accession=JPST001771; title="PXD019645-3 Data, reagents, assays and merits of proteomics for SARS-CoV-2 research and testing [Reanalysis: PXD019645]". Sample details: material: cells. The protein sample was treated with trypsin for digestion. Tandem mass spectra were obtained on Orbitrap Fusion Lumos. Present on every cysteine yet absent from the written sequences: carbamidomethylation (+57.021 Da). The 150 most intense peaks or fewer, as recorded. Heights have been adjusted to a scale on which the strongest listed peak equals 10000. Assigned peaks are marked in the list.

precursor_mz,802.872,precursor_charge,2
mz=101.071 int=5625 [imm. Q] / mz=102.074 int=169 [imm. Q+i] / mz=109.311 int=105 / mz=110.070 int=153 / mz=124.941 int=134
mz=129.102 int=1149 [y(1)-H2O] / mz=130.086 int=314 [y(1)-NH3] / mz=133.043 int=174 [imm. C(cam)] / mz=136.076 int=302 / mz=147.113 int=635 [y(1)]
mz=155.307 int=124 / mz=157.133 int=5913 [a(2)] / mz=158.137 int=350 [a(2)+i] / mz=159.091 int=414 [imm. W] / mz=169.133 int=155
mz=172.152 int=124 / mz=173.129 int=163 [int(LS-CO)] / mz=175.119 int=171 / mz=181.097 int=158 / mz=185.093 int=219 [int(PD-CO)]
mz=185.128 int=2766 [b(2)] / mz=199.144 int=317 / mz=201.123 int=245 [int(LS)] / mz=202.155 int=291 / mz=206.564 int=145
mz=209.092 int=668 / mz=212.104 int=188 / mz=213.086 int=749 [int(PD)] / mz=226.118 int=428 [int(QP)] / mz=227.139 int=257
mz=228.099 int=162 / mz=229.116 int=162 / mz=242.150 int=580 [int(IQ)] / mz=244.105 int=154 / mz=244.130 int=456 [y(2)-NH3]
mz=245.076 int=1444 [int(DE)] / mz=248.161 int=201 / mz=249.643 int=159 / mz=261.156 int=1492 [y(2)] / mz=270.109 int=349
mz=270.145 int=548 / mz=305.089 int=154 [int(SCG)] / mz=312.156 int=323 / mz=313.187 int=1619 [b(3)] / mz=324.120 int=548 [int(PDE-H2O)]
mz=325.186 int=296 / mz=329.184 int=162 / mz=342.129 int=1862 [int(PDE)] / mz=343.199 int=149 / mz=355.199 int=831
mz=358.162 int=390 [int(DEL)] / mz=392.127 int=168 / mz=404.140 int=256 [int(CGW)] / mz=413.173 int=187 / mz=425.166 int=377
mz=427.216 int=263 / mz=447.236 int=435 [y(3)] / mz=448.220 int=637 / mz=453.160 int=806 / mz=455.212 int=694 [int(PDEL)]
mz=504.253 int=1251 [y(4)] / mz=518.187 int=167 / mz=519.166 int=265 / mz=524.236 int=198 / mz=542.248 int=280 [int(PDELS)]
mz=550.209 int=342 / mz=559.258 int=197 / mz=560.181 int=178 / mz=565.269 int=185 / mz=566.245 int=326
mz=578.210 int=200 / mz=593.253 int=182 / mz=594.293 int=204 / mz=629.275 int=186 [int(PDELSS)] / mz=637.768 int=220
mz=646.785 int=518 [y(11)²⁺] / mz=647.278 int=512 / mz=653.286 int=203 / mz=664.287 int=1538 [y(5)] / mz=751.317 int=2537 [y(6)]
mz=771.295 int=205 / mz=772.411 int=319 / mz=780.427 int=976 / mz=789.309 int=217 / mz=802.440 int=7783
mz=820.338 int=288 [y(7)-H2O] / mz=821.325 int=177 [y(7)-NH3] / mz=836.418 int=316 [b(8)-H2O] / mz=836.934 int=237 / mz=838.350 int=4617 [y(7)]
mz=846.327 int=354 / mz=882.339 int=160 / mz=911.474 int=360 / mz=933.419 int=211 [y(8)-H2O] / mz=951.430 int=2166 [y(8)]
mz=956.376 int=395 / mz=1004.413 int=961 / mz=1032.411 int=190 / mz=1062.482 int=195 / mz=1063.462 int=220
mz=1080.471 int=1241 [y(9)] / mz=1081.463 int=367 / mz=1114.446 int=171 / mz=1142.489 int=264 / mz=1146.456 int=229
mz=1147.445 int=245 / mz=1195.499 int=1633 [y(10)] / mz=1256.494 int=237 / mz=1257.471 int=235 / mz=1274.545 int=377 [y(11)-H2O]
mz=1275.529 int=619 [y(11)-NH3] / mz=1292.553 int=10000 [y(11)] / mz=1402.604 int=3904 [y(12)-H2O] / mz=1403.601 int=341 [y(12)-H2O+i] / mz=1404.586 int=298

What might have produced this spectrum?
AIQPDELSSCGWNK (99%)

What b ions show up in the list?
b2 and b3.

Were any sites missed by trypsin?
There are none.

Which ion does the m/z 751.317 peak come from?
m/z 751.317 = y(6); the last 6 residues (SCGWNK), charge 1+.

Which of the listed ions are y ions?
y1, y2, y3, y4, y5, y6, y7, y8, y9, y10 and y11.